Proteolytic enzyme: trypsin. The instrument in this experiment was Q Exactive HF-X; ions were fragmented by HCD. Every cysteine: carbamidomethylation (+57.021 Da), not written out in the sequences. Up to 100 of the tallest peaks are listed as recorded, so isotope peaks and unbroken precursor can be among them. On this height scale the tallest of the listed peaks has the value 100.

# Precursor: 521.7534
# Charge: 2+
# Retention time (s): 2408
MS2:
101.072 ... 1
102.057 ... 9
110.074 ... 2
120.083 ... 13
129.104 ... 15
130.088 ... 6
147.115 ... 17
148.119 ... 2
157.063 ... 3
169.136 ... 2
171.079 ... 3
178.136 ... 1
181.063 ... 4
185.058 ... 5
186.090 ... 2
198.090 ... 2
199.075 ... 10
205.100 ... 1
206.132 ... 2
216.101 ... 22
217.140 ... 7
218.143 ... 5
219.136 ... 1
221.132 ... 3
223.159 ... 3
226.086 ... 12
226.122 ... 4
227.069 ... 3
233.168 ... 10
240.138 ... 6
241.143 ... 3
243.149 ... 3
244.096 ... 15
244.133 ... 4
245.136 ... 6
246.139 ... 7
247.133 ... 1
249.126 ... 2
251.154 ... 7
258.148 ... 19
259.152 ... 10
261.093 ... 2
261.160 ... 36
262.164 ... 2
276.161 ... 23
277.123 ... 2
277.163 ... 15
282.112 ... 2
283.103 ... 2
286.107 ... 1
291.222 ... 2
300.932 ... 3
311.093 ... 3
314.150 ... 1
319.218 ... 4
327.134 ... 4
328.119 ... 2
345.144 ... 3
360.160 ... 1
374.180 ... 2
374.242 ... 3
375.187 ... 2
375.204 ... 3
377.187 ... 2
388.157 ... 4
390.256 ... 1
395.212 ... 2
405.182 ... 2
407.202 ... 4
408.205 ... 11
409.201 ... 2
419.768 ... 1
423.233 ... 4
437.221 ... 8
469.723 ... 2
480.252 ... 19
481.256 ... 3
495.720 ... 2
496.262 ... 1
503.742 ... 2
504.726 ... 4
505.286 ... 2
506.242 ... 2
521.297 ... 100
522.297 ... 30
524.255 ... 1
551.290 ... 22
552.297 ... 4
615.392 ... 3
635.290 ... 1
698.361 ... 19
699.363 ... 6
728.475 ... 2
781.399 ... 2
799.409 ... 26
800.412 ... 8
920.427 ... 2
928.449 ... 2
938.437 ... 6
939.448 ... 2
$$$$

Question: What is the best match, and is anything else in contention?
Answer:
- NETFAGFEK 99%

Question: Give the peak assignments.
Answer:
102.06 imm E
120.08 imm F
129.10 y(1)-H2O
130.09 y(1)-NH3
147.12 y(1)
148.12 y(1) iso1
205.10 internal GF
216.10 a(2)
221.13 internal TF-CO
226.09 b(2)-H2O
227.07 b(2)-NH3
244.10 b(2)
249.13 internal TF
258.15 y(2)-H2O
276.16 y(2)
277.12 internal FE
327.13 b(3)-H2O
328.12 b(3)-NH3
345.14 b(3)
377.19 internal TFAG
405.18 internal AGFE
423.23 y(3)
480.25 y(4)
481.26 y(4) iso1
551.29 y(5)
552.30 y(5) iso1
698.36 y(6)
699.36 y(6) iso1
781.40 y(7)-H2O
799.41 y(7)
800.41 y(7) iso1
928.45 y(8)

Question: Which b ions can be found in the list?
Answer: b2 and b3.

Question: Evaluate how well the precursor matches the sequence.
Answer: That is an error of +14.9 ppm, since the calculated m/z is 521.7456.

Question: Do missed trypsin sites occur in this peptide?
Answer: None.